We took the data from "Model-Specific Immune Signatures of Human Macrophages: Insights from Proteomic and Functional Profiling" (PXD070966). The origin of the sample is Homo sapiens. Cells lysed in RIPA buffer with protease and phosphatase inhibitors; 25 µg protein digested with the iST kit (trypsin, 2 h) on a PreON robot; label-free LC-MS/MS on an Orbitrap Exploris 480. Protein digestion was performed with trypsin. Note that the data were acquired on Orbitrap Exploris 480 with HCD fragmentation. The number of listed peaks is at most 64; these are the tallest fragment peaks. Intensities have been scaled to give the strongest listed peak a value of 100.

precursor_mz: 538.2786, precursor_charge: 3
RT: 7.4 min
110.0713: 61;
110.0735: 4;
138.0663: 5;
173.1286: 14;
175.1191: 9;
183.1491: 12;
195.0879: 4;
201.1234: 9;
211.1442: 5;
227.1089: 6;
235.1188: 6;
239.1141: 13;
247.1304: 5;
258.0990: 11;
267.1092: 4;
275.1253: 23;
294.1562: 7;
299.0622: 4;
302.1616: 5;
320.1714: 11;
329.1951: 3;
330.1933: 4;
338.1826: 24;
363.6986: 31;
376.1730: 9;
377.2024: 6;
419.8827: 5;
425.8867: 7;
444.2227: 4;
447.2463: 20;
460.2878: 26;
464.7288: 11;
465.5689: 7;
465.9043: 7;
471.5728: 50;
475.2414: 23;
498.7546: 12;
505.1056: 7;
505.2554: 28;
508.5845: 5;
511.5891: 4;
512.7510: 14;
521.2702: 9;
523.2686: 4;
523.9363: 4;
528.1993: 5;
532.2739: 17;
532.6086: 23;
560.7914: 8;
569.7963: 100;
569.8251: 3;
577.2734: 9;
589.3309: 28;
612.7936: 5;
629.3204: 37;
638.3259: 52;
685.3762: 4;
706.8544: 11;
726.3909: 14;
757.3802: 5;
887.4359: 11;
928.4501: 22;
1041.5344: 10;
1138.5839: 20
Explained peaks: y1 = 175.12, y4 = 460.29, y5 = 589.33, y6 = 726.39, y6++ = 363.70, y8 = 928.45, y8++ = 464.73, y9 = 1041.53, y9++ = 521.27, y10 = 1138.58, y10++ = 569.80, y11++ = 638.33, y11+++ = 425.89, y12++ = 706.85, y12+++ = 471.57, y13++ = 757.38, y13+++ = 505.26, b2 = 201.12, b3 = 338.18, b4 = 475.24, b6 = 685.38, b8 = 887.44, b8++ = 444.22, b9++ = 512.75, b10++ = 577.27, b11++ = 612.79, y10-H2O++ = 560.79, y11-H2O++ = 629.32, b3-H2O = 320.17, a2 = 173.13, a4 = 447.25, precursor-H2O+++ = 532.27, PI-CO internal = 183.15, PI internal = 211.14, HP internal = 235.12, TH internal = 239.11, HH-CO internal = 247.13, HE internal = 267.11, HH internal = 275.13, THH internal = 376.17, immonium H = 110.07, precursor-H2O+++ isotope = 532.61
Best match: VTHHPISDHEATLR (50%) or VTHHPLSDHEATLR (50%)
The sequence fits with Ile and with Leu.
Precursor neutral mass: 1611.814 Da